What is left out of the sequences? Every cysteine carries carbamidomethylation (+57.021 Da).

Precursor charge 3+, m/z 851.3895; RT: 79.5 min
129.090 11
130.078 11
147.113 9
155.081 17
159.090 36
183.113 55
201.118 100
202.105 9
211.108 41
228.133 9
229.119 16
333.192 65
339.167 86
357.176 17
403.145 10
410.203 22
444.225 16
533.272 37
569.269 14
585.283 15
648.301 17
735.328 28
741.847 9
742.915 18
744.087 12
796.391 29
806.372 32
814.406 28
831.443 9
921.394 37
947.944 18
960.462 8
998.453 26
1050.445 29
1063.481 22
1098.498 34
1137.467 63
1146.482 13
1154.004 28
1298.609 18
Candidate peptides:
1. EVQAETRPGFSNVSEDASDAEWK 99%
PTMs: none
Monoisotopic mass: 2551.1463 Da
Precursor error: +0.1 ppm
Intensity explained: 72%
Peptide ends: one end was not made by the enzyme
Residues whose order the peaks leave open: E1-V2, A4-E5, P8-V13, A20-E21
Peaks accounted for: [(147.113, "y1 +K"), (333.192, "y2 +W"), (533.272, "y4 +AE"), (648.301, "y5 +D"), (735.328, "y6 +S"), (806.372, "y7 +A"), (921.394, "y8 +D"), (1050.445, "y9 +E"), (1137.467, "y10 +S"), (947.944, "y17^2"), (998.453, "y18^2 +T"), (1098.498, "y20^2 +AE"), (229.119, "b2 +EV"), (357.176, "b3 +Q"), (814.406, "b7"), (444.225, "y3-H2O"), (1154.004, "y21-NH3^2"), (211.108, "b2-H2O"), (339.167, "b3-H2O"), (410.203, "b4-H2O"), (796.391, "b7-H2O"), (1298.609, "b12-H2O"), (155.081, "PG internal"), (228.133, "VQ internal"), (403.145, "SEDA internal"), (159.090, "imm. W")]

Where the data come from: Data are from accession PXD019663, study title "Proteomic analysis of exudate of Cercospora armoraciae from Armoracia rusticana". The origin of the sample is Cercospora armoraciae. Recorded for this sample: material: hyphal exudate droplets; medium: potato dextrose agar; time: 20 days growth. The proteins were cleaved with trypsin. The peptides were measured on Orbitrap Fusion Lumos.